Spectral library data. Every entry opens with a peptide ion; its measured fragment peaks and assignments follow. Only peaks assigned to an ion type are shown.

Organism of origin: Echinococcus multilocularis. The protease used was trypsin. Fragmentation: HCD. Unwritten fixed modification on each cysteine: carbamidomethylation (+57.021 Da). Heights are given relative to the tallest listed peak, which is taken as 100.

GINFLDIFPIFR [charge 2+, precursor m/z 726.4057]
120.0809 35 immonium F
143.1178 75 a2
171.1126 47 b2
175.1189 30 y1
211.1447 9 PI internal
234.1234 50 NF-28 internal
262.1187 28 NF internal
285.1554 69 b3
305.1594 11 y2-17
322.1873 11 y2
358.2122 8 IFP internal
375.2002 15 INF internal
404.2281 13 a4
432.2229 15 b4
515.2982 21 y4-17
532.3245 61 y4
662.3632 8 y5-17
679.3915 61 y5
792.4758 65 y6
907.5020 100 y7
1020.5861 59 y8
1167.6493 21 y9
1281.6923 8 y10
Match probability: 99%

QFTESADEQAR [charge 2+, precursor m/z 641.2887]
101.0714 15 a1
120.0808 22 immonium F
175.1188 81 y1
246.1558 48 y2
248.1388 47 a2
258.1245 33 b2-18
259.1071 26 b2-17
360.1555 21 b3-17
374.2143 23 y3
503.2571 52 y4
618.2848 34 y5
632.2793 77 precursor-18^2+
632.7733 29 precursor-17^2+
689.3207 44 y6
776.3500 100 y7
905.3942 45 y8
1006.4434 80 y9
Match probability: 99%

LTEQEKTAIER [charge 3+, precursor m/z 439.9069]
101.0713 31 immonium Q
102.0552 23 immonium E
175.1191 100 y1
187.1436 38 a2
215.1387 19 b2
240.0981 28 EQ-18 internal
258.1085 26 EQ internal
304.1616 21 y2
417.2453 25 y3
478.7609 44 y8-18^2+
479.2559 35 y8-17^2+
488.2833 61 y4
543.2845 47 y9-18^2+
552.2839 21 y9^2+
589.3308 96 y5
602.8116 63 y10^2+
717.4273 59 y6
846.4655 48 y7
974.5246 24 y8
Match probability: 99%